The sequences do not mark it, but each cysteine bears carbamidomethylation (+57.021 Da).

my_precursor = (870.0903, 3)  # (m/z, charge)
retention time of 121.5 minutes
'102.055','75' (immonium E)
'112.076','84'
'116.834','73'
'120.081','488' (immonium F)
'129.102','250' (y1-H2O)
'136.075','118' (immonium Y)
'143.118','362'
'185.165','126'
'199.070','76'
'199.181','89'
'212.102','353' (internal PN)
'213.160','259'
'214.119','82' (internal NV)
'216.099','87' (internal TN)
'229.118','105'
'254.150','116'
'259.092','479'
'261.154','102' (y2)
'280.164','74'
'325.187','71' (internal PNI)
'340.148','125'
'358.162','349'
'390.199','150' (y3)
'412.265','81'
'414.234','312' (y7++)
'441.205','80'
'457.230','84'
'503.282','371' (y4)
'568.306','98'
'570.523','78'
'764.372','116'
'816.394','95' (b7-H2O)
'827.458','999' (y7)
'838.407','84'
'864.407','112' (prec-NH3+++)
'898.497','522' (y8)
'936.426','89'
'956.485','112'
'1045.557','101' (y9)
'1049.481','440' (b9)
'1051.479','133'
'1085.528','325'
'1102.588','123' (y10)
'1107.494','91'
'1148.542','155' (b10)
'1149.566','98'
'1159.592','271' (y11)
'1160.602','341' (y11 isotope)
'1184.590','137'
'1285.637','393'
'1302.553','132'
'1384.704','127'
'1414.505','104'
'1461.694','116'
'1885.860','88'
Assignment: [Acetyl]-EKYGKDATNVGDEGGFAPNILENK [0.85]; else something unlisted [0.15]
Formula: C113H174N30O41
Monoisotopic mass: 2607.2453 Da
Error: +1.5 ppm
Backbone bonds with an ion: 10 of 23
Protein: Alpha-enolase (ENO1, P06733)

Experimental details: Sample source (organism): Homo sapiens. Formalin-fixed paraffin-embedded tumor tissues from 20 patients with diffuse large B-cell lymphoma were profiled by super-SILAC spike-in proteomics with hybrid label-free quantification to test whether protein expression segregates the cell-of-origin subtypes (ABC vs GCB). Each patient sample was fractionated into six strong anion exchange fractions, and support vector machines were used to select discriminating proteins. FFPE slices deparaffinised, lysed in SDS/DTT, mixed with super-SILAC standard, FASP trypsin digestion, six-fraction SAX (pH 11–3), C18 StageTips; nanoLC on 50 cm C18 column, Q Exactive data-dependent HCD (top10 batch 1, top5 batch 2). Cleavage enzyme: trypsin. Method used for fragmentation: HCD.